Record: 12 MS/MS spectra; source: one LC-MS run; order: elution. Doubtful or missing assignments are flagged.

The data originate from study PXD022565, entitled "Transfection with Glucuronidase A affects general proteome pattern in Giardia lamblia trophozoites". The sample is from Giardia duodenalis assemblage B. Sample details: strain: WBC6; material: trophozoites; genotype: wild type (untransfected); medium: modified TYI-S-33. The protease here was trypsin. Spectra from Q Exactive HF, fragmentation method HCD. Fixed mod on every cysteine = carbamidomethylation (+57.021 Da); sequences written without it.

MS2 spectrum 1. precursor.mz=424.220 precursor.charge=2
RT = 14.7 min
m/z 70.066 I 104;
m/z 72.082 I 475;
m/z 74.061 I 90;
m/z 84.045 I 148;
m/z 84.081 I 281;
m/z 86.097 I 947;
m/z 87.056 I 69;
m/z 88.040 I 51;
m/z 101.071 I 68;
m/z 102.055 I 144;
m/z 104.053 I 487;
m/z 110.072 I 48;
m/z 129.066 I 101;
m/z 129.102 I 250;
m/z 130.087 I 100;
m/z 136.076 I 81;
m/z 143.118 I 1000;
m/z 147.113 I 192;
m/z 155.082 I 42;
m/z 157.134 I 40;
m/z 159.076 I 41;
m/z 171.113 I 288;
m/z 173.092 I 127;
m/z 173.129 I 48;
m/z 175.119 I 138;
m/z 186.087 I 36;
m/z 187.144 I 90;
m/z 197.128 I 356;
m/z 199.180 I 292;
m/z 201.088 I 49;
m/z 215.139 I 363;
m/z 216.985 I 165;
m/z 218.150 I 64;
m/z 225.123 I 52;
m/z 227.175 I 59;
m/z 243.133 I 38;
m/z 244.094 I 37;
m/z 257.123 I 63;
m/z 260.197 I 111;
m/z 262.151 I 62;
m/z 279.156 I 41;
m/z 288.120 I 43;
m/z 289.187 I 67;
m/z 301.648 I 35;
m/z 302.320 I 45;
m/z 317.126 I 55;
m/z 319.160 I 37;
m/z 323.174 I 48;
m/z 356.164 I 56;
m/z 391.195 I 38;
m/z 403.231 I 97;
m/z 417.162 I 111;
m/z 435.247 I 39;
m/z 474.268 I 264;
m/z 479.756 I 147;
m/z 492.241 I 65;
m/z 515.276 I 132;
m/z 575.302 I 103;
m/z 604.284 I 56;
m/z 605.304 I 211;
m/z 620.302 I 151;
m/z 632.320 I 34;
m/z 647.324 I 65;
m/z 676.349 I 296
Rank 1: EIMANAAK [0.99]
Annotated peaks:
84.05,Imm-E-H2O
84.08,Imm-K-NH3
86.10,Imm-L/I
87.06,Imm-N
102.06,a1
104.05,Imm-M
129.10,y1-H2O
130.09,y1-NH3
147.11,y1
215.14,a2
218.15,y2
225.12,b2-H2O
243.13,b2
257.12,internal-ANA
289.19,y3
317.13,internal-MAN
356.16,b3-H2O
403.23,y4
474.27,y5
605.30,y6

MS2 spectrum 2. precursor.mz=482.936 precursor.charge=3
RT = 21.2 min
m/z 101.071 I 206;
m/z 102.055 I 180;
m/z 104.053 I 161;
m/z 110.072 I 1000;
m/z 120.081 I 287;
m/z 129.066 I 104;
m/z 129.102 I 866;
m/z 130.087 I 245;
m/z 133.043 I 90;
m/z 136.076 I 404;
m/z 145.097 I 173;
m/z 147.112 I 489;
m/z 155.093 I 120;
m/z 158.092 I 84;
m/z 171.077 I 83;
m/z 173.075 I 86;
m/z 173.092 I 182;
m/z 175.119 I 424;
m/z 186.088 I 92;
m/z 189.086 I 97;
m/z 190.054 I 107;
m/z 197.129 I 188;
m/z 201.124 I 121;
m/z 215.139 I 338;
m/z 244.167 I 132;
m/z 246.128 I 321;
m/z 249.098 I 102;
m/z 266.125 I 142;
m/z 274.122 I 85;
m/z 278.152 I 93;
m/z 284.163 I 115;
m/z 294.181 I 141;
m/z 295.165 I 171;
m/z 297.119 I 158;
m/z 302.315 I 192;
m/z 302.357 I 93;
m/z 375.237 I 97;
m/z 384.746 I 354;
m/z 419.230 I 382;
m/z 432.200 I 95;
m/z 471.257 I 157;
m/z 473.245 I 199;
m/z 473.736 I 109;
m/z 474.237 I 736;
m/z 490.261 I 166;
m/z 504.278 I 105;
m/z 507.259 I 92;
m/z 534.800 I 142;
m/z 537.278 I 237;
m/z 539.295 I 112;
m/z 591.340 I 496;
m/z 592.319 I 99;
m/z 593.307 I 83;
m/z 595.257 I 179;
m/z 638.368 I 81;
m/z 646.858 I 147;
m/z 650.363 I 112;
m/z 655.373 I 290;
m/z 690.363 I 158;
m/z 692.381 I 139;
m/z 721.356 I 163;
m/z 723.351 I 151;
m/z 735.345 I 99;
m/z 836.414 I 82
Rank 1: HQLNADIVGRPAR [0.90]
Annotated peaks:
101.07,Imm-Q
110.07,Imm-H
158.09,y1-NH3
175.12,y1
249.10,b2-NH3
266.13,b2
384.75,y7++
534.80,y10++
591.34,y11++
592.32,b11-H2O++
638.37,y6-NH3
646.86,y12-NH3++
655.37,y12++

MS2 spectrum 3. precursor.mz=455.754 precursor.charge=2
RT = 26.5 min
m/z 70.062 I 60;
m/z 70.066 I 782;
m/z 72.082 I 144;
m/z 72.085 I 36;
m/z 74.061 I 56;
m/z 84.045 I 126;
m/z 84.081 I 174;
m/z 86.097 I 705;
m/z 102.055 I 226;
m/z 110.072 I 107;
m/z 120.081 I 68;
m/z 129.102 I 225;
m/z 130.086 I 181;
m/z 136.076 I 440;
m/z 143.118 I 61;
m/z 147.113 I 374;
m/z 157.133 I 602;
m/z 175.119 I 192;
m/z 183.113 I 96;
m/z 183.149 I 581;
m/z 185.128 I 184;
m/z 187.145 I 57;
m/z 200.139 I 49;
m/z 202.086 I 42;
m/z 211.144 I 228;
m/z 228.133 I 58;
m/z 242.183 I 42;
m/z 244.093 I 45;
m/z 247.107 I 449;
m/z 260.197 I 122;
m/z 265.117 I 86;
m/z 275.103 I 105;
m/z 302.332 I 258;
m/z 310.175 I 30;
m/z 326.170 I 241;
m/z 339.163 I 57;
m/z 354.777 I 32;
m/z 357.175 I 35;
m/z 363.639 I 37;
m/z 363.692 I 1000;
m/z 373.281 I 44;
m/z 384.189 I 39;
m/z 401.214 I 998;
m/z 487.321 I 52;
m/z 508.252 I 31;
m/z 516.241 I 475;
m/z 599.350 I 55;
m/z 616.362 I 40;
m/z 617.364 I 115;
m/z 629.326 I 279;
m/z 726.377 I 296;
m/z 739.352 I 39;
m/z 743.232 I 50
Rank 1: ALPLDPER [0.99]
Annotated peaks:
70.07,Imm-P
84.05,Imm-E-H2O
86.10,Imm-L/I
102.06,Imm-E
157.13,a2
175.12,y1
183.15,internal-LP-CO
185.13,b2
211.14,internal-LP
326.17,internal-PLD
363.69,y6++
384.19,y3-NH3
401.21,y3
516.24,y4
629.33,y5
726.38,y6

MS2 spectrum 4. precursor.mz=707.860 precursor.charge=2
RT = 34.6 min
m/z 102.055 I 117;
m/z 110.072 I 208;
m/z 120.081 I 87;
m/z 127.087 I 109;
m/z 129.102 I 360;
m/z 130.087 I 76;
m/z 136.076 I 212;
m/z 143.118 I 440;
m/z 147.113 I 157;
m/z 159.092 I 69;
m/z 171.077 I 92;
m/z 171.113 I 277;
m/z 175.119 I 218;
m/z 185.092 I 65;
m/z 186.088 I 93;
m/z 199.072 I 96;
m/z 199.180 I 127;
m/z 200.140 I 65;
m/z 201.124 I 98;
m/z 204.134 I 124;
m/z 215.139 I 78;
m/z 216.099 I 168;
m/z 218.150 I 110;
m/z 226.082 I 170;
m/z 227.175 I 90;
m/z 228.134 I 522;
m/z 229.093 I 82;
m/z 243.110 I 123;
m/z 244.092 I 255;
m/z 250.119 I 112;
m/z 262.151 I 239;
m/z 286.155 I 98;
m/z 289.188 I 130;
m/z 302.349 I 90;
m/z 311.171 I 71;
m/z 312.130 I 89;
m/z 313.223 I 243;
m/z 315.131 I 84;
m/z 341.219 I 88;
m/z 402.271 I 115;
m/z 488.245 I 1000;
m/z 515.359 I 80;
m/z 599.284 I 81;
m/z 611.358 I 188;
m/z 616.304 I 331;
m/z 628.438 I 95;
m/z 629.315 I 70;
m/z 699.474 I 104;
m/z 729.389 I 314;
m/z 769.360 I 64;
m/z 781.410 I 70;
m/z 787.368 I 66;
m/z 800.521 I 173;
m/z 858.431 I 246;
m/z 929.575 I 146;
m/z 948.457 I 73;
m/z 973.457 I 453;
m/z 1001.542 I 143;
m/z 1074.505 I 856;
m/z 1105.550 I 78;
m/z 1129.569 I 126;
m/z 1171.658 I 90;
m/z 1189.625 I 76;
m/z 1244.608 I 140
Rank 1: GLGLTDELQPESR [0.99]
Annotated peaks:
102.06,Imm-E
143.12,a2
171.11,b2
175.12,y1
200.14,a3
215.14,internal-LT
228.13,b3
262.15,y2
313.22,a4
341.22,b4
488.25,y4
599.28,y5-NH3
616.30,y5
729.39,y6
781.41,b8-H2O
858.43,y7
973.46,y8
1074.51,y9
1244.61,y11
Looks chimeric with: NENQETALILAAK (2+), giving y1 147.11, y2 218.15, b2 244.09, y3 289.19, y4 402.27, y6 628.44, y7 699.47, y8 800.52

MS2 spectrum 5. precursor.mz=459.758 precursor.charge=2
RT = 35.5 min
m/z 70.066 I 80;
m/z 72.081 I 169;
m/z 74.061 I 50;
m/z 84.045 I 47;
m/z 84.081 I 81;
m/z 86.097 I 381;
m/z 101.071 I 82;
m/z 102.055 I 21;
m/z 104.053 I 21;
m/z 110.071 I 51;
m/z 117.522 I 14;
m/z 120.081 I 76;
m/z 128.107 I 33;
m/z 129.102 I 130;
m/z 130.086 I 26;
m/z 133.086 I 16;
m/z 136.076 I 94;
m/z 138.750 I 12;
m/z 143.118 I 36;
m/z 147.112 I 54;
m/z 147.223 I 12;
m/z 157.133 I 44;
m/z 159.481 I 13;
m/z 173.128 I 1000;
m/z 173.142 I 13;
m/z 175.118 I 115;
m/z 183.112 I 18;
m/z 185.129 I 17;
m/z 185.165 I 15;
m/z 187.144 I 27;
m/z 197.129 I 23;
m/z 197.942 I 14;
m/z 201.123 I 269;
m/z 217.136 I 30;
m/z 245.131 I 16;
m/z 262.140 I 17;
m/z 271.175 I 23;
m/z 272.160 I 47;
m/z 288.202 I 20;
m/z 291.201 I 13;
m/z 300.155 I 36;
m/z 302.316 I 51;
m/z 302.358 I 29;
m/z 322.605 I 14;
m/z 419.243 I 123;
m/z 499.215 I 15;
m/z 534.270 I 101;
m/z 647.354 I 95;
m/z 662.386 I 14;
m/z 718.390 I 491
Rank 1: TVALDMLR [0.99]
Annotated peaks:
72.08,Imm-V
74.06,a1
86.10,Imm-L/I
104.05,Imm-M
157.13,internal-AL-CO
173.13,a2
175.12,y1
183.11,b2-H2O
185.13,internal-AL
201.12,b2
217.14,internal-ML-CO
245.13,internal-ML
271.18,y2-NH3
272.16,b3
288.20,y2
300.16,internal-ALD
419.24,y3
534.27,y4
647.35,y5
718.39,y6

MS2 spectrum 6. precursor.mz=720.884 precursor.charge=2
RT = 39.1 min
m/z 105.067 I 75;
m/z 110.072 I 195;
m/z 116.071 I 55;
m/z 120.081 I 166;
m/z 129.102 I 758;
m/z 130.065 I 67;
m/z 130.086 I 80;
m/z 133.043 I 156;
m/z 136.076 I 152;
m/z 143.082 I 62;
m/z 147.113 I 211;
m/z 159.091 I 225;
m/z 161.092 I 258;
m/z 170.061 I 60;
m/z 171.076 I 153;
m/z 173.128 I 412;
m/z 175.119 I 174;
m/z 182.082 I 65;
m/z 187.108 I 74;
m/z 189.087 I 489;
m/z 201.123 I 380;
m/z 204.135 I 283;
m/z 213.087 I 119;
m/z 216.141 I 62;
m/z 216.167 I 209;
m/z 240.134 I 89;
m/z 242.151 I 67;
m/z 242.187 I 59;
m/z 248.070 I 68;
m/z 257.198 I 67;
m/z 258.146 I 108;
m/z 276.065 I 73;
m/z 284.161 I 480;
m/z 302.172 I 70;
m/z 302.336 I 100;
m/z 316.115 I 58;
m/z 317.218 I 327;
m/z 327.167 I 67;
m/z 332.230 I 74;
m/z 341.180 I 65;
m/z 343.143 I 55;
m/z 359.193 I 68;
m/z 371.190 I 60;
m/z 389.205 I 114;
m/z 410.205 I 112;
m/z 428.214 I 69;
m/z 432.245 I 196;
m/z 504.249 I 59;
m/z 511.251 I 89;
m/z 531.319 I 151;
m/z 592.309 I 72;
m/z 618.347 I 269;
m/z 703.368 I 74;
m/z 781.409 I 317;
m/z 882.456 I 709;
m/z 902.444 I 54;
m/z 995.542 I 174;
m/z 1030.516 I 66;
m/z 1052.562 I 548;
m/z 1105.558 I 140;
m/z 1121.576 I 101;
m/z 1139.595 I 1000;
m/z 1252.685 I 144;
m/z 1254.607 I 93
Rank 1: TSISGLTYSVDGLK [0.99]
Annotated peaks:
129.10,y1-H2O
130.09,y1-NH3
136.08,Imm-Y
147.11,y1
161.09,a2
171.08,b2-H2O
173.13,internal-SI-CO
187.11,internal-SV
189.09,b2
201.12,internal-SI
240.13,internal-ISG-H2O
242.19,y2-H2O
258.15,internal-ISG
284.16,b3-H2O
302.17,b3
317.22,y3
359.19,internal-SGLT
371.19,b4-H2O
389.21,b4
428.21,b5-H2O
432.25,y4
531.32,y5
618.35,y6
781.41,y7
882.46,y8
995.54,y9
1052.56,y10
1121.58,y11-H2O
1139.60,y11
1252.69,y12

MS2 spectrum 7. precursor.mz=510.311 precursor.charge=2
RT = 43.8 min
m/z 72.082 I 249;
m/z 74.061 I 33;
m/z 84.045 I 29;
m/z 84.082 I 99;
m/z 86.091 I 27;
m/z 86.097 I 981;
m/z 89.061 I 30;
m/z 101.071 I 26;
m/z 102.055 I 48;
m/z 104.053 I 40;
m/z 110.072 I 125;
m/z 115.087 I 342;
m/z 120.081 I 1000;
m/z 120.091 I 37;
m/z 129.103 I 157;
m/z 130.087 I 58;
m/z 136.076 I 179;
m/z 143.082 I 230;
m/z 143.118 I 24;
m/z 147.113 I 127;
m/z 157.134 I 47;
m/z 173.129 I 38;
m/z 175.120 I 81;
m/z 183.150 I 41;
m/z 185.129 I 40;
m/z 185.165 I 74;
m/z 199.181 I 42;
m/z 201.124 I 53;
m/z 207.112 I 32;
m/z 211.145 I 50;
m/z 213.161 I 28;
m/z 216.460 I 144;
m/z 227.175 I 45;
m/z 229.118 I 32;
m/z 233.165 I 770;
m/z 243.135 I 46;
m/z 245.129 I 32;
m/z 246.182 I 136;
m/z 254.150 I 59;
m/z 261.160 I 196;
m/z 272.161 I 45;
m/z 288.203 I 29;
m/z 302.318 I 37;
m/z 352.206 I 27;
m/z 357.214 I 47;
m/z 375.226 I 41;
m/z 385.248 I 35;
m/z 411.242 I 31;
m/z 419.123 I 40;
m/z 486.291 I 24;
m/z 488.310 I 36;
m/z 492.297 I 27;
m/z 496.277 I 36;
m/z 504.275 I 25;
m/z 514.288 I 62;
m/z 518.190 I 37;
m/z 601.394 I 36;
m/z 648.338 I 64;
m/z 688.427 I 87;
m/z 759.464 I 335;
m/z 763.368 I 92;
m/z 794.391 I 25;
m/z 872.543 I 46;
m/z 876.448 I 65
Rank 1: FLASILEVK [0.99]
Annotated peaks:
72.08,Imm-V
84.05,Imm-E-H2O
84.08,Imm-K-NH3
86.10,Imm-L/I
102.06,Imm-E
120.08,Imm-F
129.10,y1-H2O
130.09,y1-NH3
147.11,y1
157.13,internal-LA-CO
173.13,internal-SI-CO
185.13,internal-LA
199.18,internal-IL-CO
201.12,internal-SI
227.18,internal-IL
229.12,internal-EV
233.17,a2
243.14,internal-LE
246.18,y2
254.15,internal-LAS-H2O
261.16,b2
272.16,internal-LAS
357.21,y3-H2O
375.23,y3
385.25,internal-LASI
488.31,y4
601.39,y5
688.43,y6
759.46,y7
872.54,y8

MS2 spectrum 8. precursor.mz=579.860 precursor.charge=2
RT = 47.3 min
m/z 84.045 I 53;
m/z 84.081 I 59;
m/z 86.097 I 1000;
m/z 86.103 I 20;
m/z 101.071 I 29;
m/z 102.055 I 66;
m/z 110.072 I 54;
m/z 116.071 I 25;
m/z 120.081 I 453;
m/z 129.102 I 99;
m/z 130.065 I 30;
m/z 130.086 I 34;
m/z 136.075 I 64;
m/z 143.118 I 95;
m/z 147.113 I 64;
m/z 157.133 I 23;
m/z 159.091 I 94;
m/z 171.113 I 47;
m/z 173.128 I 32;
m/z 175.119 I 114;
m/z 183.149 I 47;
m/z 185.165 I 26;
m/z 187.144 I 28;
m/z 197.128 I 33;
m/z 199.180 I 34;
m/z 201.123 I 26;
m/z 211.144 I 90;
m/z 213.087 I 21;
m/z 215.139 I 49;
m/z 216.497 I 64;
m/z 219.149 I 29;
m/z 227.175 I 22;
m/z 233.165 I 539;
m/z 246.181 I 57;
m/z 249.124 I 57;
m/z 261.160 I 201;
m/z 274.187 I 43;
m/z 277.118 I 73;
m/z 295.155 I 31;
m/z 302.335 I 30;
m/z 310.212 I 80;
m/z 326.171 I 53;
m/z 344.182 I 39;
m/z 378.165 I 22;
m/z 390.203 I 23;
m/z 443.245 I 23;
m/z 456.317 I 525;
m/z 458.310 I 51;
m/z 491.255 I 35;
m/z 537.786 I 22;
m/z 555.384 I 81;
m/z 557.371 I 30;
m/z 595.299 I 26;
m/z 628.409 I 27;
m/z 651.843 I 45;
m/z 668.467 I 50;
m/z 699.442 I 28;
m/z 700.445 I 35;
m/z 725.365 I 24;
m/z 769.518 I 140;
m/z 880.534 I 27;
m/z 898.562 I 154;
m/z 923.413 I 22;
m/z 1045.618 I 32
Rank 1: IFETLVPLVK [0.99]
Annotated peaks:
84.05,Imm-E-H2O
84.08,Imm-K-NH3
86.10,Imm-L/I
102.06,Imm-E
120.08,Imm-F
129.10,y1-H2O
130.09,y1-NH3
147.11,y1
183.15,internal-PL-CO
187.14,internal-TL-CO
197.13,internal-VP
211.14,internal-PL
215.14,internal-TL
233.17,a2
246.18,y2
249.12,internal-FE-CO
261.16,b2
277.12,internal-FE
310.21,internal-LVP
326.17,internal-ETL-H2O
344.18,internal-ETL
378.17,internal-FET
390.20,b3
456.32,y4
491.26,b4
555.38,y5
668.47,y6
769.52,y7
880.53,y8-H2O
898.56,y8
1045.62,y9

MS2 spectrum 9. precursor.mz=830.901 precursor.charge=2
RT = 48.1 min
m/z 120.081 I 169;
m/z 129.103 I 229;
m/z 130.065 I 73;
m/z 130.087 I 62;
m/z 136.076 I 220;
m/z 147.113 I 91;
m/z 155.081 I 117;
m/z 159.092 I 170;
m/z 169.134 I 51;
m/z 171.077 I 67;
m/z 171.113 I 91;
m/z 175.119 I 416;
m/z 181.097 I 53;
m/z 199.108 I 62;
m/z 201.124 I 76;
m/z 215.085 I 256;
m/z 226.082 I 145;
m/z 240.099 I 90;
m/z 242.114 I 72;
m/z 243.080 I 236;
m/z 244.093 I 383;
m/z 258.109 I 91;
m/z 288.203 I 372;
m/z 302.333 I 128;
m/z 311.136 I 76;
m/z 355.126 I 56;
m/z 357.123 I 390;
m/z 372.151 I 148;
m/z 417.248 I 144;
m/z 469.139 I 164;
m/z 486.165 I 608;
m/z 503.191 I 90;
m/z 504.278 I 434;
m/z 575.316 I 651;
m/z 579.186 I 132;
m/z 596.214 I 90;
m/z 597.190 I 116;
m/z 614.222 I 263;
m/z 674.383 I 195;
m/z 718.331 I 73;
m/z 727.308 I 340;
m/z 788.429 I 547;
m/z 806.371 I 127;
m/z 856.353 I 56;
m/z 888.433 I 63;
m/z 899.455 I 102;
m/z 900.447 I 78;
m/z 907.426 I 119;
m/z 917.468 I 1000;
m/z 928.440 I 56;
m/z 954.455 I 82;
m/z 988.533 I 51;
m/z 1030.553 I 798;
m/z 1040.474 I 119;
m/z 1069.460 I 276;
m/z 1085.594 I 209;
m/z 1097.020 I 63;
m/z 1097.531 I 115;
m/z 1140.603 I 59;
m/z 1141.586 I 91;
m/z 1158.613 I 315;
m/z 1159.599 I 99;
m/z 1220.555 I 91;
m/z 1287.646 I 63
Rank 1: CVNEQLENVASEIR [0.99]
Annotated peaks:
171.11,internal-VA
175.12,y1
226.08,internal-NE-H2O
240.10,internal-EQ-H2O
244.09,internal-NE
258.11,internal-EQ
288.20,y2
357.12,b3-NH3
372.15,internal-NEQ
417.25,y3
486.17,b4-NH3
503.19,b4
504.28,y4
575.32,y5
614.22,b5-NH3
674.38,y6
727.31,b6-NH3
788.43,y7
856.35,b7-NH3
899.46,y8-H2O
900.45,y8-NH3
917.47,y8
1030.55,y9
1069.46,b9-NH3
1140.60,y10-H2O
1141.59,y10-NH3
1158.61,y10
1287.65,y11

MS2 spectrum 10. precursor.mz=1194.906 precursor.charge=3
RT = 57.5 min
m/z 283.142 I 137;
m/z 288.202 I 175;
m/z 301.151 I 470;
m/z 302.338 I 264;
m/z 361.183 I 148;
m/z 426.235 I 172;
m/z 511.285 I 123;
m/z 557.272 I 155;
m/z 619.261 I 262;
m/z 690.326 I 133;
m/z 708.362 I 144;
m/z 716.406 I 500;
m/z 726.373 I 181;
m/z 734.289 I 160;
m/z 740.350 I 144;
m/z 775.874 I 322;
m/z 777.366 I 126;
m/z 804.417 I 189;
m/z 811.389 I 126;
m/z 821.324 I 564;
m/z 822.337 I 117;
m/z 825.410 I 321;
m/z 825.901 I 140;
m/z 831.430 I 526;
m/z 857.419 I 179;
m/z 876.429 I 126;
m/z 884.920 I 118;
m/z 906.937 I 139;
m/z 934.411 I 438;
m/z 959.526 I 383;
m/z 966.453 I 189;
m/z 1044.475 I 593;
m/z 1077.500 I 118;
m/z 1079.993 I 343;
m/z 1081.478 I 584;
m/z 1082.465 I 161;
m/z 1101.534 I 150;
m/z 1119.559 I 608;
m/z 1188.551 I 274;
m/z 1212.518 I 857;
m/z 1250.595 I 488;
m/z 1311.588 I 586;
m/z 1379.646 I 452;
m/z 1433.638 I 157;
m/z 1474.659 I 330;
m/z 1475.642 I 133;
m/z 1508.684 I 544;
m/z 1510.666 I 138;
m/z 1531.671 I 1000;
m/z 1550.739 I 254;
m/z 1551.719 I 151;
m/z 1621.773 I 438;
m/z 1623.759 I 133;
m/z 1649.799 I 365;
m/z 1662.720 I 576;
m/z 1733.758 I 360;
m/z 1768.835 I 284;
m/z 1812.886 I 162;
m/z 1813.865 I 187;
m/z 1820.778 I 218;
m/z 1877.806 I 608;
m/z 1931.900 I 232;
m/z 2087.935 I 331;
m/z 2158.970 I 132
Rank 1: WGGSFIRP[Oxidation]EATGYGGVYFLEEMCKDNNTVIR [0.60]; W[Oxidation]GGSFIRPEATGYGGVYFLEEMCKDNNTVIR [0.30]
Localization is not certain.
Annotated peaks under the best match:
288.20,y2
690.33,y11++
716.41,y6
804.42,b7
811.39,y13++
831.43,y7
884.92,y14++
959.53,y8
966.45,y15++
1119.56,y9
1250.60,y10
1379.65,y11
1508.68,y12
1621.77,y13
1768.84,y14
1931.90,y15

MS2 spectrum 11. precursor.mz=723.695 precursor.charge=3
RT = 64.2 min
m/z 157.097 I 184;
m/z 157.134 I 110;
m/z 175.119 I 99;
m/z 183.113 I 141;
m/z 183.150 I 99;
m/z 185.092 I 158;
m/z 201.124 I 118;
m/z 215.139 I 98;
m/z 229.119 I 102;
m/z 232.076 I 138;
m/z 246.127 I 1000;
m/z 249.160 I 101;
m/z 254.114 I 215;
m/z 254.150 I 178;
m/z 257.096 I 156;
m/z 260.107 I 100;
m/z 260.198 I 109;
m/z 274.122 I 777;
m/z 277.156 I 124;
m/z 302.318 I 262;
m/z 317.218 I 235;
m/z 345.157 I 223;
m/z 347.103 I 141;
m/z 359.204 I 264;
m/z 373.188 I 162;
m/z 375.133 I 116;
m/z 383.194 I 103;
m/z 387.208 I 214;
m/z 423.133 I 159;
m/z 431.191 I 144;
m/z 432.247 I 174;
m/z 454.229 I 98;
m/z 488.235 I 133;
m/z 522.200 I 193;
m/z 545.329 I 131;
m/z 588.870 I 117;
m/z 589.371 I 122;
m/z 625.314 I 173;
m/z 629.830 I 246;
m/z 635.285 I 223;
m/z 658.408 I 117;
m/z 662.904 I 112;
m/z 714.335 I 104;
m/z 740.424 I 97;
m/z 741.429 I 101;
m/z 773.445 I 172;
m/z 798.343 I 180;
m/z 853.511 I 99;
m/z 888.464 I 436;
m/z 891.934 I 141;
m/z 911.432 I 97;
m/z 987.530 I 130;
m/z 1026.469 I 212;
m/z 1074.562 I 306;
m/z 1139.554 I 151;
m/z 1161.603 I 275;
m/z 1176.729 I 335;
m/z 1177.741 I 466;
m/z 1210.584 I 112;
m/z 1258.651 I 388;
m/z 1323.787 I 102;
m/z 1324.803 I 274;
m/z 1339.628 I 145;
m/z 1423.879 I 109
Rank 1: FDCVIYIPSSVDDLIDGLK [0.99]
Annotated peaks:
260.20,y2
317.22,y3
373.19,internal-CVI
375.13,internal-DCV
423.13,b3
432.25,y4
522.20,b4
545.33,y5
629.83,y12++
635.29,b5
658.41,y6
773.45,y7
798.34,b6
888.46,y8
911.43,b7
987.53,y9
1074.56,y10
1161.60,y11
1258.65,y12

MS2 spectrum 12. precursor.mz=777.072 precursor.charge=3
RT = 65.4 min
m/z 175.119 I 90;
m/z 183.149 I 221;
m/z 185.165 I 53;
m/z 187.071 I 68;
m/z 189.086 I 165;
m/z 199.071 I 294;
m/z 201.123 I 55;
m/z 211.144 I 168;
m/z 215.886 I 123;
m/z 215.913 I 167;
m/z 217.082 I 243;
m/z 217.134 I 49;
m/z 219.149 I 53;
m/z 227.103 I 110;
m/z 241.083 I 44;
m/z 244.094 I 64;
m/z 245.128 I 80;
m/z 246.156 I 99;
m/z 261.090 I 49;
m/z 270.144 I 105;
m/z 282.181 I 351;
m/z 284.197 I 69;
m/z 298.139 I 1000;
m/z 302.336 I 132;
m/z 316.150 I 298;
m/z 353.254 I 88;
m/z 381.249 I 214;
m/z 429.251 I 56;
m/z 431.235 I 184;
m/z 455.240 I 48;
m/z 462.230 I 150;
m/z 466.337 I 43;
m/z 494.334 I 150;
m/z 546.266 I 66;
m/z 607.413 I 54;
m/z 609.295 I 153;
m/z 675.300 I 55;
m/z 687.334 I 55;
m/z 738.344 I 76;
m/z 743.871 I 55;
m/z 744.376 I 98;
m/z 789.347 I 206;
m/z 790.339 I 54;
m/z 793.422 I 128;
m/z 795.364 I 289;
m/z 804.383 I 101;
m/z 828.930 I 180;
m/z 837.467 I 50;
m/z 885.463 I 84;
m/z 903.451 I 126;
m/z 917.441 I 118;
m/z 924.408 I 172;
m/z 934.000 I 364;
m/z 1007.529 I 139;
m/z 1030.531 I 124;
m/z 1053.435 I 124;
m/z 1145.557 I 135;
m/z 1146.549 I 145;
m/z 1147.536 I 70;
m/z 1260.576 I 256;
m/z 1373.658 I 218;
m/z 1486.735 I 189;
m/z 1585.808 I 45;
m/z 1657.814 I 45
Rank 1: DTVFPIAVLIDDLKNEDANAR [0.99]
Annotated peaks:
175.12,y1
183.15,internal-PI-CO
187.07,internal-DA
189.09,a2
199.07,b2-H2O
201.12,internal-TV
211.14,internal-PI
217.08,b2
217.13,internal-FP-CO
244.09,internal-NE
245.13,internal-FP
246.16,y2
282.18,internal-PIA
284.20,internal-IAV
298.14,b3-H2O
316.15,b3
381.25,internal-PIAV
429.25,internal-FPIA
431.24,y4
494.33,internal-PIAVL
546.27,y5
607.41,internal-PIAVLI
675.30,y6
687.33,y12++
743.87,y13++
744.38,y13++ iso1
789.35,y7
793.42,y14++
828.93,y15++
885.46,y16++
917.44,y8
934.00,y17++
1007.53,y18++
1030.53,y9
1145.56,y10
1260.58,y11
1373.66,y12
1486.74,y13
1585.81,y14